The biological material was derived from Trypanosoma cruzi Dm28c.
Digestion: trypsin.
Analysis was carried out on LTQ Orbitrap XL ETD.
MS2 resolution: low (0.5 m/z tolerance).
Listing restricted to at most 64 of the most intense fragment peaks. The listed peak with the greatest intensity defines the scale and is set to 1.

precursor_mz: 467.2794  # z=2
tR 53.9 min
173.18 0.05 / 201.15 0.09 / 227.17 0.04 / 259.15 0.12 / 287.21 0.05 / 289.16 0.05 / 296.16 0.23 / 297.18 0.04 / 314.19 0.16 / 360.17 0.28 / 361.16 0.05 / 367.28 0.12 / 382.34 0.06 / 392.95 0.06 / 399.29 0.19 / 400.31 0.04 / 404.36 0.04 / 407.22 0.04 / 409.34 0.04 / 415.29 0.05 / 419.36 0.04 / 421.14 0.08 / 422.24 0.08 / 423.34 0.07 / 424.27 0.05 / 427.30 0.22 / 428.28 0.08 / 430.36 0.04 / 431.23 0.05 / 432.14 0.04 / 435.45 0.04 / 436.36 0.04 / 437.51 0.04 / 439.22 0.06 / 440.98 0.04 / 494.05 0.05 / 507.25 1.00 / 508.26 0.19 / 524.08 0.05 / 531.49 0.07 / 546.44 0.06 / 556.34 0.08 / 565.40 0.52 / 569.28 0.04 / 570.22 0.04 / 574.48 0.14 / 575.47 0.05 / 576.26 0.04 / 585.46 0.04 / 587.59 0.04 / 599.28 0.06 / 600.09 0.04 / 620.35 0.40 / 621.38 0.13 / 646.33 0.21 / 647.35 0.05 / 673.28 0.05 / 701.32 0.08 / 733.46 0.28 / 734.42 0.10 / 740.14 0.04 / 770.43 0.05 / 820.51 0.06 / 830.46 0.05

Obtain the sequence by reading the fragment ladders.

Precursor m/z 467.2794 at 2+ works out to 932.544 Da neutral mass.

y series read C-terminus first; origin at water plus a proton (19.018):
y2 289.16: +270.14 = a gap, perhaps N + R
y3 360.17: +71.01 = A
y4 507.25: +147.08 = F
y5 620.35: +113.10 = L/I
y6 733.46: +113.11 = L/I
y7 820.51: +87.05 = S
From the end of the y ladder to the whole peptide (MH+): 113.04 = L/I

The b series is read from the N-terminus and starts from a proton (1.007):
b2 201.15: +200.14 = a gap, perhaps A + E, or L/I + S, or T + V
b3 314.19: +113.04 = L/I
b4 427.30: +113.11 = L/I
b5 574.48: +147.18 = F
Difference between MH+ less water and the last b ion: 341.06 = an unread stretch

Together the steps give LSLLFA[270.14 Da], with each open stretch written as its mass. Mass does not tell L from I, so L stands for either.

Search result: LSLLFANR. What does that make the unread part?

NR accounts for the 270.14 gap (calc. 270.144).
The peptide's calculated mass is 932.544 Da.

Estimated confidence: 0.99
Fragment annotation:
507.25 y4
620.35 y5
360.17 y3
733.46 y6
296.16 b3-H2O
427.30 b4
508.26 y4+i
399.29 a4
314.19 b3
574.48 b5
621.38 y5+i
367.28 y6^2
734.42 y6+i
201.15 b2
428.28 b4+i
556.34 b5-H2O
820.51 y7
361.16 y3+i
575.47 b5+i
289.16 y2
173.18 a2
409.34 b4-H2O